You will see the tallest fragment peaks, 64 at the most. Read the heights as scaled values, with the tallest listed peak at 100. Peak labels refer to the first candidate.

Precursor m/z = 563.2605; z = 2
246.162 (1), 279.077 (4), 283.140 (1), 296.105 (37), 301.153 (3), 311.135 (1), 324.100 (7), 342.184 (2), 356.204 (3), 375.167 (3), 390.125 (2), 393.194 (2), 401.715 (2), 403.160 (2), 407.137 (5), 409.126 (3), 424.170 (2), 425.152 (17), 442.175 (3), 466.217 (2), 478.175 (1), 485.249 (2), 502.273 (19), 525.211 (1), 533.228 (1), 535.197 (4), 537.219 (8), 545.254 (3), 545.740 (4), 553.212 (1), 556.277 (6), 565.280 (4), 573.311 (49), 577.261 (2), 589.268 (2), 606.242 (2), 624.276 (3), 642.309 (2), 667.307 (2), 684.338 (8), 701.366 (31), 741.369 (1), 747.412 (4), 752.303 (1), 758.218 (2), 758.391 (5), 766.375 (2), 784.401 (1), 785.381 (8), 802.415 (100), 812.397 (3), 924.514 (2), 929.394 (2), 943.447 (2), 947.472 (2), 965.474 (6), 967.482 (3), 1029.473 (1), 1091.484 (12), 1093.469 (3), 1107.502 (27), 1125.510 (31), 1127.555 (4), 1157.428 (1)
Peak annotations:
y7	802.415
y5	573.311
a2	296.105
y6	701.366
prec	1125.510
y4	502.273
b3	425.152
y7-NH3	785.381
y6-NH3	684.338
b2	324.100
y8	965.474
y5-NH3	556.277
b3-H2O	407.137
b4-H2O	535.197
internal TQA	301.153
y3-H2O	356.204
b5-H2O	606.242
y8-H2O	947.472
y7++	401.715
y7-NH3++	393.194
y4-NH3	485.249
a4	525.211
y7-H2O	784.401
internal TQA-H2O	283.140
b4	553.212
b6	752.303
Ranking:
- C[Carbamidomethyl]YTQAQQAR, almost certain
Modifications: carbamidomethylation on C1
Precursor mass error: +2.8 ppm
Share of listed intensity explained: 73%
Bond coverage: 6 of 8

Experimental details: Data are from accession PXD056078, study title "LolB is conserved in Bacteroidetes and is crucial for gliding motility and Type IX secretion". Sample source (organism): Flavobacterium johnsoniae. The enzyme used for digestion was trypsin. The data come from timsTOF Pro.